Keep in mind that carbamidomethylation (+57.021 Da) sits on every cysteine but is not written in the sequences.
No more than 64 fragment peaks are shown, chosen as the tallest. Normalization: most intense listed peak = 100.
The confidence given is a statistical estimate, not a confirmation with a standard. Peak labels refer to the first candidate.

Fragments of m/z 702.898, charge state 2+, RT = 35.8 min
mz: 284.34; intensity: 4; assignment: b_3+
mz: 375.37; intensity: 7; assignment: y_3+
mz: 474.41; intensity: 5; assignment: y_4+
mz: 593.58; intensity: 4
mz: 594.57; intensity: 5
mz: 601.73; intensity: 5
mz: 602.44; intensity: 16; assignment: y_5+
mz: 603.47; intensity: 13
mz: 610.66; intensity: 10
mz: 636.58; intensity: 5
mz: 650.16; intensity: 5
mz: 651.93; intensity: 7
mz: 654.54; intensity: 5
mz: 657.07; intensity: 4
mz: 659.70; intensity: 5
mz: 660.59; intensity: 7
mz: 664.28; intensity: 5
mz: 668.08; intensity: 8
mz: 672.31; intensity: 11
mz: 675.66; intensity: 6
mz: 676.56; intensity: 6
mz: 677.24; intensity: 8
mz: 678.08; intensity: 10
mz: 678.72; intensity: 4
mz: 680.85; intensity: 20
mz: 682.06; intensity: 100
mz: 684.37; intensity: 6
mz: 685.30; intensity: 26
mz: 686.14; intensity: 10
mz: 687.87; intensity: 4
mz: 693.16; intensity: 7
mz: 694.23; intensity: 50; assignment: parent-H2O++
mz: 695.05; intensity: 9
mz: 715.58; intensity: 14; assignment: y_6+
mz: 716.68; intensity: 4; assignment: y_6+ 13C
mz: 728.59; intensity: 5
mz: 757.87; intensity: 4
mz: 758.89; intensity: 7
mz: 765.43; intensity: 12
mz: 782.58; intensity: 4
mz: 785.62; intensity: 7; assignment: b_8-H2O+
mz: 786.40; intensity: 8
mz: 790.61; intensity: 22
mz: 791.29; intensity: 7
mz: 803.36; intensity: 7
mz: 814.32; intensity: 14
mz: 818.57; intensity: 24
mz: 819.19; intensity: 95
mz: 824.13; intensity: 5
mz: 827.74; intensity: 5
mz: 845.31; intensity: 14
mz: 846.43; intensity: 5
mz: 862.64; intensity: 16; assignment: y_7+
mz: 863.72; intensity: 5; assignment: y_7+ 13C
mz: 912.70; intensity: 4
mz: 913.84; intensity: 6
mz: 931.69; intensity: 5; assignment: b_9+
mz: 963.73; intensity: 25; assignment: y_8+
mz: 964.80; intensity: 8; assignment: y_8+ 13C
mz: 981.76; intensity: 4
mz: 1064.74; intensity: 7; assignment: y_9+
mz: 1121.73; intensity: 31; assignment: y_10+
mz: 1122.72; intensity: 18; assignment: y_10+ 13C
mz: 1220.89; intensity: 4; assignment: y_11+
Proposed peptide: SPVGTTFLQVLSR
Match probability: 0.99
Mods: none; Monoisotopic mass: 1403.7773 Da; From protein: very-long-chain (3R)-3-hydroxyacyl-CoA dehydratase (LINF_050007700, A0A6L0WJZ5); Species: Leishmania infantum; Precursor neutral mass: 1403.781 Da; Residues whose order the peaks leave open: S1-P2, L11-R13

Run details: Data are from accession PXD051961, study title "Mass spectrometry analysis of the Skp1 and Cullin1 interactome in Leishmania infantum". Taxonomy: Leishmania infantum. Sample conditions: material: promastigote cells; genotype: 3xmyc-mCherry::CUL1 tagged; treatment: anti-myc pull-down, bait CUL1; extract: anti-myc immunoprecipitate, on-bead tryptic digest. The enzyme used for digestion was trypsin. Fragment spectra were generated by CID and measured on LTQ Orbitrap Velos. Expect fragment mass errors of up to 0.5 m/z.